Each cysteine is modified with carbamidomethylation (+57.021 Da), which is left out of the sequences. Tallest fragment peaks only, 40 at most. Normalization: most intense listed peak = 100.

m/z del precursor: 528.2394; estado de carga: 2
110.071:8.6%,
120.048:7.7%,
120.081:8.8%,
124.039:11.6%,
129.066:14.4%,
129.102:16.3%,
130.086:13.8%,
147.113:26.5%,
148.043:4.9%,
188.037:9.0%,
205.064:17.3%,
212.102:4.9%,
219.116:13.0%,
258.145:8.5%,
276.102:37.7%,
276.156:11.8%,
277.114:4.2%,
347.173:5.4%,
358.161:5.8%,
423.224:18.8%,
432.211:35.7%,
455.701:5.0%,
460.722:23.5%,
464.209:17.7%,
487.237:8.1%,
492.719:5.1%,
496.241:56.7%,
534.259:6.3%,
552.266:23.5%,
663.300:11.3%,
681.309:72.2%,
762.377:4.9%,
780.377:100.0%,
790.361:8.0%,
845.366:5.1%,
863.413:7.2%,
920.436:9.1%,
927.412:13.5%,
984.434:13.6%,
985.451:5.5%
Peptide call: AGM[Oxidation]VEEFEK, confident, 99%
Mods: oxidation on M3
Elemental formula: C45H70N10O17S
Monoisotopic mass: 1054.4641 Da
Precursor mass error: +0.1 ppm
Intensity explained: 87%
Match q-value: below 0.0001
Observed mass: 1054.464 Da
Peak annotations: 147.113 [y1] | 276.156 [y2] | 423.224 [y3] | 552.266 [y4] | 681.309 [y5] | 780.377 [y6] | 927.412 [y7] | 464.209 [y7++] | 984.434 [y8] | 492.719 [y8++] | 129.066 [b2] | 276.102 [b3] | 129.102 [y1-H2O] | 130.086 [y1-NH3] | 258.145 [y2-H2O] | 534.259 [y4-H2O] | 663.300 [y5-H2O] | 863.413 [y7-CH4SO] | 432.211 [y7-CH4SO++] | 455.701 [y7-NH3++] | 920.436 [y8-CH4SO] | 460.722 [y8-CH4SO++] | 212.102 [b3-CH4SO] | 845.366 [b8-CH4SO] | 496.241 [parent-CH4SO++] | 205.064 [internal GM[Oxidation]] | 358.161 [internal VEE] | 120.081 [imm F]

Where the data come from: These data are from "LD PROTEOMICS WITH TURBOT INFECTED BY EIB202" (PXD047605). Taxon: Scophthalmus maximus. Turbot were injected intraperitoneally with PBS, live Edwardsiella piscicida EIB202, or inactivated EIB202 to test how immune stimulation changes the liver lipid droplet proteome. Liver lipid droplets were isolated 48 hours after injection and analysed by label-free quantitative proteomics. Recorded for this sample: material: liver lipid droplets; time: 48 hours post-injection; treatment: PBS injection (control). The enzyme used for digestion was trypsin. Instrument: Q Exactive HF, HCD.